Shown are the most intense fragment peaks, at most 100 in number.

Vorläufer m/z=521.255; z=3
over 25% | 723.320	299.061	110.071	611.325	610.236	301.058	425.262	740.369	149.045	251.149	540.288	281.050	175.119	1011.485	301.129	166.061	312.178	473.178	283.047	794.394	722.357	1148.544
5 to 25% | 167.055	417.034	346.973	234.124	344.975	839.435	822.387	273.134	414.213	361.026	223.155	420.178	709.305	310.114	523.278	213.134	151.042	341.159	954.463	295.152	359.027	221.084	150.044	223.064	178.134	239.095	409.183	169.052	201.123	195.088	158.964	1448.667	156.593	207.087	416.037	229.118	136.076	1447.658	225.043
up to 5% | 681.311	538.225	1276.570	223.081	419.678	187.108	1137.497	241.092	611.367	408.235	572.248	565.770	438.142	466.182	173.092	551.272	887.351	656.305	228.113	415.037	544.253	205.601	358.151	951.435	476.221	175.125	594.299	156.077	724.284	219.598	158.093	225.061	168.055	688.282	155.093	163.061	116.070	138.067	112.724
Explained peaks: 110.071 = Imm-H, 136.076 = Imm-Y, 156.593 = y2^2, 158.093 = y1-NH3, 175.119 = y1, 195.088 = int. HG, 201.123 = int. VE-CO, 213.134 = y3^2, 223.155 = a2, 229.118 = int. VE, 251.149 = b2, 273.134 = int. HY-CO, 295.152 = y2-NH3, 301.129 = int. HY, 310.114 = int. HGD, 312.178 = y2, 358.151 = int. YHG, 408.235 = y3-NH3, 409.183 = int. HGDV, 414.213 = b3, 425.262 = y3, 473.178 = int. YHGD, 476.221 = b8^2, 523.278 = a4, 540.288 = y4, 551.272 = b4, 565.770 = y10-H2O^2, 594.299 = y5-NH3, 611.325 = y5, 656.305 = y11^2, 722.357 = y6-H2O, 723.320 = b6, 740.369 = y6, 794.394 = a7, 822.387 = b7, 839.435 = y7, 951.435 = b8, 954.463 = y8, 1011.485 = y9, 1137.497 = b10, 1148.544 = y10, 1448.667 = y12
Possible identities:
  LHYHGDVEADLHR - confident, 99%
Modifications: none | Elemental formula: C68H100N22O21 | Theoretical neutral mass: 1560.7433 Da | Matched intensity: 56% | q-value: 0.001 | Source protein: Adenylate cyclase type 9 (Adcy9, M0R5U4) | Residues whose order the peaks leave open: none

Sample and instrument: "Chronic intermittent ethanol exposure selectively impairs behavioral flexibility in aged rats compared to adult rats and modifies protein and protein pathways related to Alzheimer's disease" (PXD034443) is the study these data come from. In terms of species, the sample is from Rattus norvegicus. Sample conditions: material: hippocampus; time: young adult (8 weeks old at start); tmt mix: ethanol gavage and water gavage rats; fraction: 24. Cleaved with trypsin. The peptides were measured on Q Exactive HF.